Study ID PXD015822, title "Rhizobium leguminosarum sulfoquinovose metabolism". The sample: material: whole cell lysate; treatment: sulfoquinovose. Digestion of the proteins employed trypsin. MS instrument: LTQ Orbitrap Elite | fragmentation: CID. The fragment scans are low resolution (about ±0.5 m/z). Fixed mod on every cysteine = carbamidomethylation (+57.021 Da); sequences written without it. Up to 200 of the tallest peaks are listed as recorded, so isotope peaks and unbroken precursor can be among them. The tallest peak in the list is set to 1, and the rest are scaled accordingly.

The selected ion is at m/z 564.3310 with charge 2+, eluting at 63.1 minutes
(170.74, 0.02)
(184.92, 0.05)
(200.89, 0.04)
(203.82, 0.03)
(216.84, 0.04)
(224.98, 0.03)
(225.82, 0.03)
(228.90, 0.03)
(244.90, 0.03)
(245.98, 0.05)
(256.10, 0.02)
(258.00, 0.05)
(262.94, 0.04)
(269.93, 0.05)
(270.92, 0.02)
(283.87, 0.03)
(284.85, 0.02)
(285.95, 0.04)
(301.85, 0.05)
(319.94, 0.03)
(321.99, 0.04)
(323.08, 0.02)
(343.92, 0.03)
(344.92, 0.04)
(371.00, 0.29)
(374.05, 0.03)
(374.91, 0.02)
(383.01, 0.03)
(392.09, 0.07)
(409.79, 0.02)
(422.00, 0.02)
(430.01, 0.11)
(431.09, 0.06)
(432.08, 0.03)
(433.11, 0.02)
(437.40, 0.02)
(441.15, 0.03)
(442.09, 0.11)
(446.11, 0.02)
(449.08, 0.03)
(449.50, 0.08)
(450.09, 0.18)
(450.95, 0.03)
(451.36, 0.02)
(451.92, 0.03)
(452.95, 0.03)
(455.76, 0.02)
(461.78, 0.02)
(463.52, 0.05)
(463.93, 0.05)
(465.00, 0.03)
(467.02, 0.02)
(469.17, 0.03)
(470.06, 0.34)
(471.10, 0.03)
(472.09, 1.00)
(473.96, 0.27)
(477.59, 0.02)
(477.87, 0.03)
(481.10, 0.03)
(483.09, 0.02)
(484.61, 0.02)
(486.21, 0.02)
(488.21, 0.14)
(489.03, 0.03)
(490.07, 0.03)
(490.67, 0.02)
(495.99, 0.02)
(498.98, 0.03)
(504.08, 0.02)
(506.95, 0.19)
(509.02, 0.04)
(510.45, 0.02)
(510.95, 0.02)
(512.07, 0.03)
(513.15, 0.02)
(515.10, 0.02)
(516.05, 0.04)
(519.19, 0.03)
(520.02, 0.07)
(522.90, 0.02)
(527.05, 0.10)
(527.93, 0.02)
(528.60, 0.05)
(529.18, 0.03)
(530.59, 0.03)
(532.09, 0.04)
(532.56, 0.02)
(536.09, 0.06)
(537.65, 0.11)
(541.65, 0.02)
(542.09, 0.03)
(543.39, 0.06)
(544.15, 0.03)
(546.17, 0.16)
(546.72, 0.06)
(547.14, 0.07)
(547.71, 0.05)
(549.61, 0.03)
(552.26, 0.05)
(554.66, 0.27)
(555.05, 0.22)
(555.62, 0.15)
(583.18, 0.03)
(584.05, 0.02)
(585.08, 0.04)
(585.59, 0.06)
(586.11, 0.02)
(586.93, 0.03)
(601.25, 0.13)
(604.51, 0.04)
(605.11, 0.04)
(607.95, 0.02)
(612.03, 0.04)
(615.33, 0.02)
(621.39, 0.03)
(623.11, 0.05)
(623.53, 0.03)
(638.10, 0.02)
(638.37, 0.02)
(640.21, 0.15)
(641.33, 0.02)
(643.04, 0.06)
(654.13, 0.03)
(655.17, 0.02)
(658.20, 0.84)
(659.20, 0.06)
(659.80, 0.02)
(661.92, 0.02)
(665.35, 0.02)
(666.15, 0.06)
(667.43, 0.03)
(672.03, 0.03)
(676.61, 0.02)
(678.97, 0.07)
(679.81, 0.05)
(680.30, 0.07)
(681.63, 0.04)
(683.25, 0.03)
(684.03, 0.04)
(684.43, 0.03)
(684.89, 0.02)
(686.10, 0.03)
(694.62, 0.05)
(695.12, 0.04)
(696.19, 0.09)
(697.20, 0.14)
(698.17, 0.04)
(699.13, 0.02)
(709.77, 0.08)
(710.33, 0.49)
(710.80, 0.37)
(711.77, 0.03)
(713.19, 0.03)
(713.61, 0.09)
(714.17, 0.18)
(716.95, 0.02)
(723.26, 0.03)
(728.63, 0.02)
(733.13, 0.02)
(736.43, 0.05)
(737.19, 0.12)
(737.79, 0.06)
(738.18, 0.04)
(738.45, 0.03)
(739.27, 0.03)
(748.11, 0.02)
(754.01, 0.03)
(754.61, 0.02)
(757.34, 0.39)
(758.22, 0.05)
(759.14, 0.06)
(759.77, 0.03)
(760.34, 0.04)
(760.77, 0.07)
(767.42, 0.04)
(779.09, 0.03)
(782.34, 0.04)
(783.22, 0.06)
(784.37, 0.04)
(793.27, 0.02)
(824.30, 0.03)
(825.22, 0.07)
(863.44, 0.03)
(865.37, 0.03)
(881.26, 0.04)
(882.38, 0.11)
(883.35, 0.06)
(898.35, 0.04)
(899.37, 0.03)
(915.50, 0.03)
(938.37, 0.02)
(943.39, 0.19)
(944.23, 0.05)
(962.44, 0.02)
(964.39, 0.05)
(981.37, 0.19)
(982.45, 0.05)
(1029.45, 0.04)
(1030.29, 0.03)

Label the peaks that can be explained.
y3 374.05, y4 488.21, y5 601.25, y6 658.20, y7 757.34, y8 943.39, y8^2 472.09, b3 371.00, b4 470.06, b5 527.05, b6 640.21, b8 882.38, b9 981.37, b7-NH3 737.19, b9-NH3 964.39, a4 442.09, prec-H2O^2 555.05, y4 iso1 489.03, b5 iso1 527.93, b6 iso1 641.33, y6 iso1 659.20, y7 iso1 758.22, b8 iso1 883.35, y8 iso1 944.23, b9 iso1 982.45

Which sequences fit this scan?
ALWVGLNQVK [confident]